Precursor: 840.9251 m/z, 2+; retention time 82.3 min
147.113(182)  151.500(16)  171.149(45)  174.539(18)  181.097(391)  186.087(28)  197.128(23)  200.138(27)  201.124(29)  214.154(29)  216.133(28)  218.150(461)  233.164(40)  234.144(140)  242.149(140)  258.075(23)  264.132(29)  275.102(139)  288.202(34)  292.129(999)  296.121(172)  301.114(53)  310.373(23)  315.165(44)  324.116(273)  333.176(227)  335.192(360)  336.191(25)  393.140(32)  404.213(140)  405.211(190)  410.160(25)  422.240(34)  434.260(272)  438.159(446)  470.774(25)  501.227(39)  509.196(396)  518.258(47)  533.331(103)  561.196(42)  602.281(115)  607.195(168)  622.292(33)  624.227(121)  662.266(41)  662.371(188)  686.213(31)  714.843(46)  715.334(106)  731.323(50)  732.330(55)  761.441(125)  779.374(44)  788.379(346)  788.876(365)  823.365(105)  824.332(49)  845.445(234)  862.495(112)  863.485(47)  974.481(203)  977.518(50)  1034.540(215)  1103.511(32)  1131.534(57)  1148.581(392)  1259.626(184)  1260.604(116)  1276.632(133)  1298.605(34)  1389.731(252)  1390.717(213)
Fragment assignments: y1 +K at 147.113 | y2 +S at 234.144 | y3 +T at 335.192 | y4 +V at 434.260 | y5 +V at 533.331 | y6 +E at 662.371 | y7 +V at 761.441 | y8 +T at 862.495 | y9 +D at 977.518 | y10 +G at 1034.540 | y11 +N at 1148.581 | y12 +Q at 1276.632 | y13 +L at 1389.731 | b2 +YQ at 292.129 | b3 +L at 405.211 | y2-H2O at 216.133 | y11-NH3 at 1131.534 | y12-NH3 at 1259.626 | b2-NH3 at 275.102 | a2 at 264.132 | internal TV at 201.124 | internal QL-CO at 214.154 | internal QL at 242.149
Likeliest peptide: YQLQNGDTVEVVTSK (confident, 99%)
Calculated monoisotopic mass: 1679.8366 Da
Explained intensity: 43%
Cleavages seen: 13 of 14
Source protein: GTP pyrophosphokinase (B9G79_11015, A0A1Z3N9D2)
Residues: 449-463
Protein's organism: Bdellovibrio bacteriovorus
Precursor neutral mass: 1679.836 Da
Residues the ladder does not order: Y1-Q2

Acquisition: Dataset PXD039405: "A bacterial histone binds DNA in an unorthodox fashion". Sample details: organism: Bdellovibrio bacteriovorus; material: cells; extract: whole cell extract; method: Q Exactive, HCD, 120 min gradient. Protein cleavage by trypsin. The technique used to fragment the peptides was HCD.